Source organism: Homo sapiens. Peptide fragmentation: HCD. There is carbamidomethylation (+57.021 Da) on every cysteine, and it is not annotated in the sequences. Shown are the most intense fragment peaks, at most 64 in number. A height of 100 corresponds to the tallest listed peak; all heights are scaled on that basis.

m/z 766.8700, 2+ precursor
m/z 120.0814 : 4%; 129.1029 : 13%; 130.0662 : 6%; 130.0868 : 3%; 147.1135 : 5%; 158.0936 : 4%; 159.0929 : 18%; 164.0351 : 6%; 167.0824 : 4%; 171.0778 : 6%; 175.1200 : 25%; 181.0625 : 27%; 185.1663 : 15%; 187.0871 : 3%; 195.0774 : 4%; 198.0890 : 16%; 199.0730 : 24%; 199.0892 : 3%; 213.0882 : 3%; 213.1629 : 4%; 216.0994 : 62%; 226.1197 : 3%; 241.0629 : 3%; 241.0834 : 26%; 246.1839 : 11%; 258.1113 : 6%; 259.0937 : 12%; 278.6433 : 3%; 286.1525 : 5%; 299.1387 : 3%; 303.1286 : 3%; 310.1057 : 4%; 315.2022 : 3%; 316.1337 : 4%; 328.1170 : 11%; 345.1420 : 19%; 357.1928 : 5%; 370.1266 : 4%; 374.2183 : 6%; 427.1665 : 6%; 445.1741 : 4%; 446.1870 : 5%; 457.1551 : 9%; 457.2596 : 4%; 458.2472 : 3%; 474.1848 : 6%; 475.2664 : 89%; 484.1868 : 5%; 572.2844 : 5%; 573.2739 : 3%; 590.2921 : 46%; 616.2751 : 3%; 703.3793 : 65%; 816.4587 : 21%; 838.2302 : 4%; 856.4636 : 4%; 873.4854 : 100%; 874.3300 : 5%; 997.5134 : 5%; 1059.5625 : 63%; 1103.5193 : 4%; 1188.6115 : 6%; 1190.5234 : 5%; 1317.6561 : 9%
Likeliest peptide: SQEEWGLLDTAQR - 90%
Theoretical neutral mass: 1531.7267 Da | Share of listed intensity explained: 79% | Neutral mass: 1531.725 Da
Ions assigned: 175.1200 -> y1, 374.2183 -> y3, 475.2664 -> y4, 590.2921 -> y5, 703.3793 -> y6, 816.4587 -> y7, 873.4854 -> y8, 1059.5625 -> y9, 1188.6115 -> y10, 1317.6561 -> y11, 216.0994 -> b2, 345.1420 -> b3, 474.1848 -> b4, 158.0936 -> y1-NH3, 286.1525 -> y2-NH3, 357.1928 -> y3-NH3, 457.2596 -> y4-H2O, 572.2844 -> y5-H2O, 573.2739 -> y5-NH3, 856.4636 -> y8-NH3, 198.0890 -> b2-H2O, 199.0730 -> b2-NH3, 328.1170 -> b3-NH3, 457.1551 -> b4-NH3, 241.0834 -> EE-H2O internal, 258.1113 -> QE internal, 259.0937 -> EE internal, 316.1337 -> EW internal, 427.1665 -> EEW-H2O internal, 445.1741 -> EEW internal, 159.0929 -> imm. W